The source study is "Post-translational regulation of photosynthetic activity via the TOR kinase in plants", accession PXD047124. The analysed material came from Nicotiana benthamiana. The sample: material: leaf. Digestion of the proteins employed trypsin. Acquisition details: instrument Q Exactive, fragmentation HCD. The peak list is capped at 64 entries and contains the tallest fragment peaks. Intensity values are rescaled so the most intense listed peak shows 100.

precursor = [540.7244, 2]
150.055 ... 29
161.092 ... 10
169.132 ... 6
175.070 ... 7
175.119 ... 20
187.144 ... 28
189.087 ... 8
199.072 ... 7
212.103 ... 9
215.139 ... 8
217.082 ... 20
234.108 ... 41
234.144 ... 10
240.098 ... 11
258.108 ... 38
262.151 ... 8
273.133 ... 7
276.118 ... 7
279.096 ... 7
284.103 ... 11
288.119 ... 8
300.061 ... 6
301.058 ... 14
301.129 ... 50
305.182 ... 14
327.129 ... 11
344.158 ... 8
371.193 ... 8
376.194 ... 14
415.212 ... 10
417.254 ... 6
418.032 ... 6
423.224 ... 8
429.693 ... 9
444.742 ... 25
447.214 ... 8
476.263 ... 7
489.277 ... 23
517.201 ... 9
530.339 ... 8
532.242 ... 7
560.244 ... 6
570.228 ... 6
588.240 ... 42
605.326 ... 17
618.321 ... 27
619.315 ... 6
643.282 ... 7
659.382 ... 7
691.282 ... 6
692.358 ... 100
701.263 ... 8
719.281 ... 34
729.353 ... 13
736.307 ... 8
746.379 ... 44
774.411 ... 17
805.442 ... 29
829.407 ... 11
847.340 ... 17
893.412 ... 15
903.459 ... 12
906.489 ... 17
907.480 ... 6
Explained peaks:
  217.08 y2-17
  234.11 y2
  273.13 a2
  288.12 internal-SEA
  301.13 b2
  344.16 y3-18
  517.20 b4
  560.24 a5
  570.23 b5-18
  588.24 b5
  691.28 a6
  719.28 b6
  847.34 b7
Suggested sequence: YHSEAMQTN
Chance of being right: 98%
Formula: C44H65N13O17S
Calculated monoisotopic mass: 1079.4342 Da
Intensity explained: 25%
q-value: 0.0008
Order taken from the database: Y1-H2, S3-E4, T8-N9
Likely co-fragmented peptide: STM[+15.9949]QELNSR (2+), giving y1 175.12, b2 189.09, y2 262.15, y3 376.19, y4 489.28, y5 618.32, y6 746.38, y7 893.41